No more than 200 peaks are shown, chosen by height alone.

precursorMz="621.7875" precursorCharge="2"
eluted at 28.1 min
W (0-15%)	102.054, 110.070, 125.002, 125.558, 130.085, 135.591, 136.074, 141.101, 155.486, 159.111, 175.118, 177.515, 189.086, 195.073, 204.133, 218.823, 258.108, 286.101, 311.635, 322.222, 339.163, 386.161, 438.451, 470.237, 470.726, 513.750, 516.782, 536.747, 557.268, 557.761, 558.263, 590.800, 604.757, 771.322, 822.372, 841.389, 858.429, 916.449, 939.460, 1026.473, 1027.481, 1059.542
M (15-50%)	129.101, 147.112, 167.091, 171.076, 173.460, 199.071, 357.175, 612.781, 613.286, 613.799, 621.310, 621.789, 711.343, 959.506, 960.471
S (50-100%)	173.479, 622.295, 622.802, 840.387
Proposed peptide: ESSVEEC[Carbamidomethyl]FKK [almost certain]
Formula: C52H83N13O20S
Precursor mass error: +0.5 ppm
Intensity explained: 35%
Bonds covered: 6 of 9
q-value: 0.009
Measured neutral mass: 1241.560 Da
Stretches of unproven order: E6-K9
Ion assignments: 840.387: y6; 129.101: y1-H2O; 612.781: p-H2O++; 711.343: y5; 621.789: p++; 147.112: y1; 613.286: p-H2O++ iso1; 199.071: b2-H2O; 822.372: y6-H2O; 841.389: y6 iso1; 1026.473: y8; 939.460: y7; 557.268: y9++; 286.101: b3-H2O; 130.085: y1-NH3; 1027.481: y8 iso1; 189.086: a2; 470.237: y7++; 513.750: y8++; 102.054: a1

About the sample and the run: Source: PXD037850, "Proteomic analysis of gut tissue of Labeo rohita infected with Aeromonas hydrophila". The sample was obtained from Labeo rohita. Experimental condition: material: intestine tissue; treatment: vehicle (PBS injection); time: 48 hours post infection. Proteins were cut into peptides with trypsin. For these measurements the instrument was Orbitrap Fusion and fragmentation was done by HCD.